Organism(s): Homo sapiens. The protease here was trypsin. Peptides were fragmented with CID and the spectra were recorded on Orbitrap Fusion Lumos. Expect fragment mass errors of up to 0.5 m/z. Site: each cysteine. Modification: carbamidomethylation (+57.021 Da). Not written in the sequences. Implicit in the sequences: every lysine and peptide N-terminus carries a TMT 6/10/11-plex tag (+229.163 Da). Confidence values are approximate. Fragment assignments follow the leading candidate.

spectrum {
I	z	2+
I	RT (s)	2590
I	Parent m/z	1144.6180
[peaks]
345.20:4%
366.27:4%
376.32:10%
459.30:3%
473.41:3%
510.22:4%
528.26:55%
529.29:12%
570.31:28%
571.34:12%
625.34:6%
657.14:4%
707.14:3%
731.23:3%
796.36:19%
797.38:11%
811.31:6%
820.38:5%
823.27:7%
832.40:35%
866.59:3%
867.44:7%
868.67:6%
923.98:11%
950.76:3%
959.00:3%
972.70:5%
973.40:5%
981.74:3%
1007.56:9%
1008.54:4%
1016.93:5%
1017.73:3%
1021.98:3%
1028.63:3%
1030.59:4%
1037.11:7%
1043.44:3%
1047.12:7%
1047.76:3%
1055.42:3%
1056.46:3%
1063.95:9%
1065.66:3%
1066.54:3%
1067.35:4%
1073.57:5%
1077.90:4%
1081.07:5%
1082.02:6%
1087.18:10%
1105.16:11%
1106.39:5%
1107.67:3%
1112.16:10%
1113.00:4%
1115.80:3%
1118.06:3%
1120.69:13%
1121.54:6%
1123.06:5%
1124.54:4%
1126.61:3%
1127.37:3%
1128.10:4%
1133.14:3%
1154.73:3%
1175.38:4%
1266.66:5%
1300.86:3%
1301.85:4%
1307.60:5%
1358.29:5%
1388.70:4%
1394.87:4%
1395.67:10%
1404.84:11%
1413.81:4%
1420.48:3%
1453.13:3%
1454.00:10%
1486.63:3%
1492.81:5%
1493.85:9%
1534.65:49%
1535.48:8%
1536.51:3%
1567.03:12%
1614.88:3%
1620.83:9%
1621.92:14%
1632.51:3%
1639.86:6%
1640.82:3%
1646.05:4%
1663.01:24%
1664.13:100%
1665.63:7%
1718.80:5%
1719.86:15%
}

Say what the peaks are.
- y(1) +K, 376.32
- y(2) +P, 473.41
- y(3) +P, 570.31
- y(5) +PE, 796.36
- y(7) +FK, 1300.86
- y(11), 1663.01
- y(11)++, 832.40
- b(1) +D, 345.20
- b(2) +N, 459.30
- b(5) +S(ph)PP, 820.38
- b(9), 1492.81
- b(11) +PE, 1718.80
- y(11)-NH3, 1646.05
- b(3)-H3PO4, 528.26
- b(4)-H3PO4, 625.34
- b(9)-H3PO4, 1394.87
- b(11)-H3PO4, 1620.83
- b(3)-H3PO4 13C, 529.29
- y(3) 13C, 571.34
- y(5) 13C, 797.38

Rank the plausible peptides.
{"DNS(ph)PPPAFKPEPPK": "99%"}

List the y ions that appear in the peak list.
y1, y2, y3, y5, y7 and y11.

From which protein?
Tight junction protein 2 (TJP2, Q9UDY2), residues 984 to 997.

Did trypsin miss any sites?
None were missed.

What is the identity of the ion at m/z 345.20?
The signal at m/z 345.20 corresponds to b(1), namely the first residue (D), charge 1+.